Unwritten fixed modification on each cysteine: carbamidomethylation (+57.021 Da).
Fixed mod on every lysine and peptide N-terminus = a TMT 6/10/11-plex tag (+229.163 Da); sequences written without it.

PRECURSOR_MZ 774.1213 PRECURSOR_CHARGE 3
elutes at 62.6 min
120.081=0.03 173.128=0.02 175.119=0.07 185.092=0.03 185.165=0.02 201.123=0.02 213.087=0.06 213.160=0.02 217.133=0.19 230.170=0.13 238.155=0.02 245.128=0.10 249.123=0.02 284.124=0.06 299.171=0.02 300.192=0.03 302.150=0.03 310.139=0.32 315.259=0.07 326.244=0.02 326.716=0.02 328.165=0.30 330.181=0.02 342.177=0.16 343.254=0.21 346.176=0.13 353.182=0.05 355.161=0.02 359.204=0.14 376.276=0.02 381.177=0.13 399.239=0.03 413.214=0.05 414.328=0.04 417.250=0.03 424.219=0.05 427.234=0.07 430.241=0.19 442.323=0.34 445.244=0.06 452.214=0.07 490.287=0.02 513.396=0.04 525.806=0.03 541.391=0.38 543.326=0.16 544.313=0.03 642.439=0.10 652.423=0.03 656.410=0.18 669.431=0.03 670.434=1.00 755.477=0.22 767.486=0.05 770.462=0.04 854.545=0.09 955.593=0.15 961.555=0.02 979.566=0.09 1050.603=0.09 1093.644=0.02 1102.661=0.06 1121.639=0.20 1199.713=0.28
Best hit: IVVEPPDAAPFTVVLLAPSR (prob. 99%)
PTMs: only the fixed ones
Monoisotopic mass: 2319.3405 Da
Cleavages seen: 17 of 19
Precursor neutral mass: 2319.342 Da
Order not shown by the fragments: P6-D7, P18-S19
Identified fragments:
imm(F): 120.081
int. TV-CO: 173.128
y1: 175.119
int. PS: 185.092
int. VL-CO: 185.165
int. TV: 201.123
int. PD: 213.087
int. VL: 213.160
int. PF-CO: 217.133
intact tag: 230.170
int. PF: 245.128
int. FT: 249.123
int. PDA: 284.124
int. TVV: 300.192
int. PPD: 310.139
a1: 315.259
int. VLL: 326.244
int. PFT-H2O: 328.165
y3-NH3: 342.177
b1: 343.254
int. PFT: 346.176
int. PDAA: 355.161
y3: 359.204
int. PPDA: 381.177
y4-NH3: 413.214
a2: 414.328
y4: 430.241
b2: 442.323
int. PFTV: 445.244
int. PPDAA: 452.214
a3: 513.396
b3: 541.391
y5: 543.326
int. PFTVV: 544.313
a4: 642.439
b4-H2O: 652.423
y6: 656.410
b4: 670.434
y7: 755.477
b5: 767.486
y8: 854.545
y9: 955.593
b7-H2O: 961.555
b7: 979.566
b8: 1050.603
a9: 1093.644
y10: 1102.661
b9: 1121.639
y11: 1199.713

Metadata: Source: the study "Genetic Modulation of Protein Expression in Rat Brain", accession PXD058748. The analysed material came from Rattus norvegicus. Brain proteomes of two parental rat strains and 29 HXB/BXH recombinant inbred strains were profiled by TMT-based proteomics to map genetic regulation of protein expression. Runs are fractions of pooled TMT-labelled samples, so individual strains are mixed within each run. The sample: material: whole brain. Digestion of the proteins employed trypsin. Fragmentation by HCD; spectra measured on Orbitrap Fusion.